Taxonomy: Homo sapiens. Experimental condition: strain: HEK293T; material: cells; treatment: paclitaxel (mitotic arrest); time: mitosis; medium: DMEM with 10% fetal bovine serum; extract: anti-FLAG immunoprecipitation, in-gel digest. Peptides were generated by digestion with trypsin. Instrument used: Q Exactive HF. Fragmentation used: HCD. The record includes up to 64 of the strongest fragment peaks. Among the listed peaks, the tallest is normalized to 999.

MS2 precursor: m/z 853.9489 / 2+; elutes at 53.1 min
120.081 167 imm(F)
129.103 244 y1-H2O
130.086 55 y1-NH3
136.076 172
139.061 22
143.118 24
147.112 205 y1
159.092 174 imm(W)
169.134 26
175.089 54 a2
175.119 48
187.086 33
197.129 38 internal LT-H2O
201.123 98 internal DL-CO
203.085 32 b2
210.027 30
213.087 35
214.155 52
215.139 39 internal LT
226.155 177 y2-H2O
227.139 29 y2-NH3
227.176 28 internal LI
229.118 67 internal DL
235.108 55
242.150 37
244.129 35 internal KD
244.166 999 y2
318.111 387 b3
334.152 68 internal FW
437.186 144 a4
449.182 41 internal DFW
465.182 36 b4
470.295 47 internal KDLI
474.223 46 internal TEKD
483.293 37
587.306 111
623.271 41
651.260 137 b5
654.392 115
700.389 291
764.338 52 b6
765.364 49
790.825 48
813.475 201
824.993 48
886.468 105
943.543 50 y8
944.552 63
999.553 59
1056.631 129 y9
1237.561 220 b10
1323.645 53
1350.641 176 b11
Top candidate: MADFWLTEKDLIPK (99%)
Chemical formula: C80H123N17O22S
Error: +4.9 ppm
Matched intensity: 69%
Bond coverage: 9 of 13
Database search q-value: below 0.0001
Protein's organism: Homo sapiens